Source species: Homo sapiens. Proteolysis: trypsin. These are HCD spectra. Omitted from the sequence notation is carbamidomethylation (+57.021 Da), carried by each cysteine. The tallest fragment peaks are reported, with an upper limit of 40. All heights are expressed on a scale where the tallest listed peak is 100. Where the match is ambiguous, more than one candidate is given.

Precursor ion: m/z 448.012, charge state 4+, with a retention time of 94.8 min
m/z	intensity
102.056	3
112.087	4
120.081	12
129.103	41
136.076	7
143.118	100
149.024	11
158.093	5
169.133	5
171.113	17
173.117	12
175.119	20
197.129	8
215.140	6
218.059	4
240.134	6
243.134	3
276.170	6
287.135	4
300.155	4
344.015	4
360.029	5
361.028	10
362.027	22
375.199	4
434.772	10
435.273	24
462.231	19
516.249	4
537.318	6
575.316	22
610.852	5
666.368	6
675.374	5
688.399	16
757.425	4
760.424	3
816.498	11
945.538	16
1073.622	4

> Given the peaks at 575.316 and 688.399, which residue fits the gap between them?
Observed 113.083, residue mass 113.084, matched to leucine or isoleucine (L/I).

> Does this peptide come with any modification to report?
The answer is no.

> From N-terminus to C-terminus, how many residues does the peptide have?
16 residues in total.

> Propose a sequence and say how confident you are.
GLVGIEFKEKLLSAER - confident

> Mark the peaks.
m/z 143.118: a2
m/z 575.316: y5
m/z 175.119: y1
m/z 462.231: y4
m/z 171.113: b2
m/z 688.399: y6
m/z 945.538: y8
m/z 120.081: immonium F
m/z 816.498: y7
m/z 215.140: internal IE-CO
m/z 537.318: y9^2
m/z 666.368: y11-H2O^2
m/z 276.170: internal FK
m/z 675.374: y11^2
m/z 610.852: y10^2
m/z 158.093: y1-NH3
m/z 1073.622: y9
m/z 300.155: internal GIE
m/z 287.135: y2-NH3
m/z 375.199: y3
m/z 112.087: immonium R-NH3
m/z 760.424: y13^2
m/z 102.056: immonium E
m/z 243.134: internal IE

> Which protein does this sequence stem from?
Desmoplakin (DSP, P15924), residues 2319 to 2334.

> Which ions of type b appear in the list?
b2.